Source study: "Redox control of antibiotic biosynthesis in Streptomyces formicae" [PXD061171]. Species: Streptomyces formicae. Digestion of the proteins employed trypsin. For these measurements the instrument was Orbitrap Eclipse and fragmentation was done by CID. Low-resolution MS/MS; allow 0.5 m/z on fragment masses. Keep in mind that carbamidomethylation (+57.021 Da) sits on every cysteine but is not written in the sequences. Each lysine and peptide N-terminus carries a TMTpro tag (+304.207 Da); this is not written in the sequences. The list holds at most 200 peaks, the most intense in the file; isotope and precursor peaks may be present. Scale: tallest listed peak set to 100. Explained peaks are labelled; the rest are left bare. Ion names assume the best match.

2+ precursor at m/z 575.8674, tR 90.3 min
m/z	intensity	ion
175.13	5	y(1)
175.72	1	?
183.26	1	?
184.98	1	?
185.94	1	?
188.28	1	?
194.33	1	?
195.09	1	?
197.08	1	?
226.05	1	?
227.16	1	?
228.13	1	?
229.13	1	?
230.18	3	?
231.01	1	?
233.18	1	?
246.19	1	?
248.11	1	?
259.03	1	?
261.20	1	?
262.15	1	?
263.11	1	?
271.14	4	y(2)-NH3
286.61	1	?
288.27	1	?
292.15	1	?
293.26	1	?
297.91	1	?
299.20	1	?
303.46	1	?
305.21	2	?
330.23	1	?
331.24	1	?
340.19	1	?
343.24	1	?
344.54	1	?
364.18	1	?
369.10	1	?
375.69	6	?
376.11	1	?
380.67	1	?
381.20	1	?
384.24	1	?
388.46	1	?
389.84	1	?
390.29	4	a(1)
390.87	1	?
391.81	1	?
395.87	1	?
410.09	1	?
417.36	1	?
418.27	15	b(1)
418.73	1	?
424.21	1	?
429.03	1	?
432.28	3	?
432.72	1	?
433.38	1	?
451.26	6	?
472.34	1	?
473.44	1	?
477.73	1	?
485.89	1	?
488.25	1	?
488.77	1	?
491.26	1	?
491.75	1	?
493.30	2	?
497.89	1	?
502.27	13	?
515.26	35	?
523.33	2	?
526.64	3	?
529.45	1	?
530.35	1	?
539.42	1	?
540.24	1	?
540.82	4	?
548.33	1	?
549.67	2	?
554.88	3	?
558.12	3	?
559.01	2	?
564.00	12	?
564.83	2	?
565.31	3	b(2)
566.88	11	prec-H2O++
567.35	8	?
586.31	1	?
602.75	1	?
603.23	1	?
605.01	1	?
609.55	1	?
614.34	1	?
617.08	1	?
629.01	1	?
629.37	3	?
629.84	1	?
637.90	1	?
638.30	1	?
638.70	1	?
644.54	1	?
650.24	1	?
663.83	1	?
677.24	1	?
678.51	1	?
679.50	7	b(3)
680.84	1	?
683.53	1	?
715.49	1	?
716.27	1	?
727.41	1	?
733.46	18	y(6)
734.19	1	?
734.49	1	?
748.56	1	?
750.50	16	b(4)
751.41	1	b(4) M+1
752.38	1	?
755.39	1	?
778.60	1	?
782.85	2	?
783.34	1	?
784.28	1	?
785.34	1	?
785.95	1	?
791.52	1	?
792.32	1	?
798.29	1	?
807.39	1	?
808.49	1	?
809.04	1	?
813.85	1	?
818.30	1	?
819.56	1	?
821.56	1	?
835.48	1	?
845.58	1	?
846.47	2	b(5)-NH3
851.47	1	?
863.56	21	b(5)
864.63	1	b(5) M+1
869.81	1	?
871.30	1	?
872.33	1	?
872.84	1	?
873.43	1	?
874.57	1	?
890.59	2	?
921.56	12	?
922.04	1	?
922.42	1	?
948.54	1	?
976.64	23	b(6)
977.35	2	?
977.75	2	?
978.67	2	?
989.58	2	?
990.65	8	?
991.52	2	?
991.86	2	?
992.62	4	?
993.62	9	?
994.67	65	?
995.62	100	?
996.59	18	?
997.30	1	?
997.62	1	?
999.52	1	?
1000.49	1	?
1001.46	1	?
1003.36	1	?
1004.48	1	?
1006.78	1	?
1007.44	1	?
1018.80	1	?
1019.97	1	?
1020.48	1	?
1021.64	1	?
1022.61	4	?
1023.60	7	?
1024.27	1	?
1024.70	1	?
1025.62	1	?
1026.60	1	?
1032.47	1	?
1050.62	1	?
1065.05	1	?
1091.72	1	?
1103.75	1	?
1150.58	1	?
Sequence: IFNALLR
ID confidence: 0.99
Modified residues: only the fixed ones
Molecular formula: C48[13C]7H92N12[15N]2O12
Share of listed intensity explained: 23%
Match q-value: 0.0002
From protein: Ferritin-like domain-containing protein (KY5_1501c, A0A291Q489)
Organism: Streptomyces formicae
Precursor neutral mass: 1149.720 Da
Stretches of unproven order: none